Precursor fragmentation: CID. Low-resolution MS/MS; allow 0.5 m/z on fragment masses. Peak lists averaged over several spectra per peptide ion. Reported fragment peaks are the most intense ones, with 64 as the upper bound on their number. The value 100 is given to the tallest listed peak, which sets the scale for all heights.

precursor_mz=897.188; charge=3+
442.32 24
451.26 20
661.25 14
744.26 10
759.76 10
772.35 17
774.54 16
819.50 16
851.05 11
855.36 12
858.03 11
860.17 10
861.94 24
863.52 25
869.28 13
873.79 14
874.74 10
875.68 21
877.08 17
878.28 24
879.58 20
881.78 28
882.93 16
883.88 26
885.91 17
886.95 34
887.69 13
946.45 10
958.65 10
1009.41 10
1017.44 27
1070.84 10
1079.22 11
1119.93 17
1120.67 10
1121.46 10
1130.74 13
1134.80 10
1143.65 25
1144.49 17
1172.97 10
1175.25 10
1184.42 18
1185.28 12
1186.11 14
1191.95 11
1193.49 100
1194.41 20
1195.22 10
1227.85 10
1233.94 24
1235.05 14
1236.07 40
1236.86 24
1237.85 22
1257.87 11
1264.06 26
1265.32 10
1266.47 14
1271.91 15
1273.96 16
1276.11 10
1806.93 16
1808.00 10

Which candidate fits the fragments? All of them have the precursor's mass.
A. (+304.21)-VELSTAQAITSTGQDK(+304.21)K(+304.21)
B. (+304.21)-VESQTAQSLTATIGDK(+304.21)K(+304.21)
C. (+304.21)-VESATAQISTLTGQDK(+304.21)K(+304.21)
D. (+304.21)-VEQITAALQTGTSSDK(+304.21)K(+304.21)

Candidate D.

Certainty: confident, 99%
Annotated peaks:
* 1017.44 = b7
* 883.88 = y2
* 1143.65 = y16^2
* 442.32 = y2^2
* 875.68 = b5
* 451.26 = y1
* 774.54 = b4
* 1806.93 = b15
* 1273.96 = y6
* 661.25 = b3
* 1130.74 = b8
* 1079.22 = y15^2
* 946.45 = b6
* 1172.97 = y5
* 759.76 = b12^2
* 958.65 = y13^2
* 1808.00 = b15 13C